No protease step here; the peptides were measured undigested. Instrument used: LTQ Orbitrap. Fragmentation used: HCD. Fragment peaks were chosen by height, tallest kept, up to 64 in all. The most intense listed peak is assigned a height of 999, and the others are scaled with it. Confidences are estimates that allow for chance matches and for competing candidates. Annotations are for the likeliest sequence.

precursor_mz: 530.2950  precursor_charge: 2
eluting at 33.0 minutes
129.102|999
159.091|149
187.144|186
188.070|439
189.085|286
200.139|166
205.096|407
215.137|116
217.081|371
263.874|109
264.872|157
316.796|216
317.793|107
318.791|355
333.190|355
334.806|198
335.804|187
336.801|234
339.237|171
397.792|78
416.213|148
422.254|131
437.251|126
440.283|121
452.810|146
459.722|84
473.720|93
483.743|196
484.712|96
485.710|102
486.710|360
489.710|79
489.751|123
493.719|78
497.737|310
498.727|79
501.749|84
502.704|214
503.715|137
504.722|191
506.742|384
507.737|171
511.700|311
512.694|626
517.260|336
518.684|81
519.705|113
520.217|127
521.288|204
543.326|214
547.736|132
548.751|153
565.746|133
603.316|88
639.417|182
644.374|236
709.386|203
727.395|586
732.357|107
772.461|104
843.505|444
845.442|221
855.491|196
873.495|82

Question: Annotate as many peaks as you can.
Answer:
mz,ion
205.10,y1 +W
333.19,y2 +K
543.33,y4 +PI
644.37,y5 +T
843.51,y7 +AK
422.25,y7^2
217.08,b2 +SE
416.21,b4 +AK
517.26,b5 +T
727.40,b7 +PI
855.49,b8 +K
709.39,b7-H2O
189.09,a2
521.29,prec-H2O^2
339.24,int. PIK
440.28,int. KTPI
159.09,immonium W

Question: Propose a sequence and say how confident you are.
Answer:
- SEAKTPIKW (very high, 99%)

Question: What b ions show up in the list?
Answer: b2, b4, b5, b7 and b8.

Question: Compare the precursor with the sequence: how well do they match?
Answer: The calculated value is m/z 530.2953, and the resulting error is -0.6 ppm.

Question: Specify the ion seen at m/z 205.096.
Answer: m/z 205.096 is y1: the last residue (W), charge 1+.